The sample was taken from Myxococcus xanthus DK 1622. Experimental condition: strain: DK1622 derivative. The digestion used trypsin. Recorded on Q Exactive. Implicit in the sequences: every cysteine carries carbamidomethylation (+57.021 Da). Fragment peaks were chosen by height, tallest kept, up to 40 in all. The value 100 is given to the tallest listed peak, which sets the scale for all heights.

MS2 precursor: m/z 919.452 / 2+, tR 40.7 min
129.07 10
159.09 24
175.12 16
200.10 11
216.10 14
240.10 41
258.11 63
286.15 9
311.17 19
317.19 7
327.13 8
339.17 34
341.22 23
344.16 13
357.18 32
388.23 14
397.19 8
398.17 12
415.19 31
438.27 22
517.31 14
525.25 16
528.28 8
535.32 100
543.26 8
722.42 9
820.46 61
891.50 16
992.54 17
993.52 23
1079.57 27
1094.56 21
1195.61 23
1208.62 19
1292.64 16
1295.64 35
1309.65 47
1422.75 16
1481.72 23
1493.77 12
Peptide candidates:
* EQVWSESTAPSTPPPPK (prob. 99%)
Monoisotopic mass: 1836.8894 Da
Share of listed intensity explained: 62%
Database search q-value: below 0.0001
From protein: Response regulator (MXAN_4438, Q1D414)
Order taken from the database: E1-Q2, P10-T12, P15-K17
Peak assignments: y3 = 341.22 | y4 = 438.27 | y5 = 535.32 | y8 = 820.46 | y9 = 891.50 | y10 = 992.54 | y11 = 1079.57 | y12 = 1208.62 | y13 = 1295.64 | y14 = 1481.72 | b2 = 258.11 | b3 = 357.18 | b4 = 543.26 | b2-H2O = 240.10 | b3-H2O = 339.17 | b4-H2O = 525.25 | internal VW = 286.15 | immonium W = 159.09